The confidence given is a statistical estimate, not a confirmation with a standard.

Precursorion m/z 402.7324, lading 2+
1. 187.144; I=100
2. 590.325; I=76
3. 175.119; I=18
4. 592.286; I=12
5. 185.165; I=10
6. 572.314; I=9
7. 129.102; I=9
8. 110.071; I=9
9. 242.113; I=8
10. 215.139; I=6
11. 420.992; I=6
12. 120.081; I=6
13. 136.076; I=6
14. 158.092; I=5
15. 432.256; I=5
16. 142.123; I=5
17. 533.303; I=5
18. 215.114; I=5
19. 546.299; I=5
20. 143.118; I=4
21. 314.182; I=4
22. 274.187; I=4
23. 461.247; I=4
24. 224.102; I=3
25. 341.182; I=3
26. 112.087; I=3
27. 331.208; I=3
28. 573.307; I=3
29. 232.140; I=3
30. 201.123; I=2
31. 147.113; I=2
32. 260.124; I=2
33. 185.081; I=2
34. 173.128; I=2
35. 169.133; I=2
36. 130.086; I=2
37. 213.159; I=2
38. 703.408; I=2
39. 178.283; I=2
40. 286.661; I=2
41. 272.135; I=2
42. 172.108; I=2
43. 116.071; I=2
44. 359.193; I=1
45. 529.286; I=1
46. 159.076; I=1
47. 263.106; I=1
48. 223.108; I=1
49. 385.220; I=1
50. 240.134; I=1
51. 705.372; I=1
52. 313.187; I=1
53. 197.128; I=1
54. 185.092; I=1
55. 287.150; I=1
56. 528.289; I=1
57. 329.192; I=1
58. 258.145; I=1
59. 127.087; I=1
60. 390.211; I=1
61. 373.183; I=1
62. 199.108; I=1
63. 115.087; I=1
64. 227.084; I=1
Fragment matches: 112.087 [immonium R-NH3] | 158.092 [y1-NH3] | 159.076 [GT internal] | 173.128 [TV-CO internal] | 175.119 [y1] | 187.144 [a2] | 197.128 [b2-H2O] | 201.123 [TV internal] | 215.114 [y2-NH3] | 215.139 [b2] | 232.140 [y2] | 240.134 [TVG-H2O internal] | 242.113 [GTT-H2O internal] | 258.145 [TVG internal] | 260.124 [GTT internal] | 286.661 [y6-H2O++] | 287.150 [y6-NH3++] | 314.182 [y3-NH3] | 331.208 [y3] | 359.193 [GTTV internal] | 432.256 [y4] | 533.303 [y5] | 572.314 [y6-H2O] | 590.325 [y6] | 703.408 [y7]
Putative peptide: TIGTTVGR [99%]
Modifications: none
Mass error: +0.2 ppm
Intensity explained: 69%
Backbone bonds with an ion: 7 of 7
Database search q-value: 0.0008
Taxon: Mus musculus
Measured neutral mass: 803.450 Da
Order taken from the database: none

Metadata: Species of origin: Mus musculus. The protease used was trypsin. Note that the data were acquired on LTQ Orbitrap with HCD fragmentation.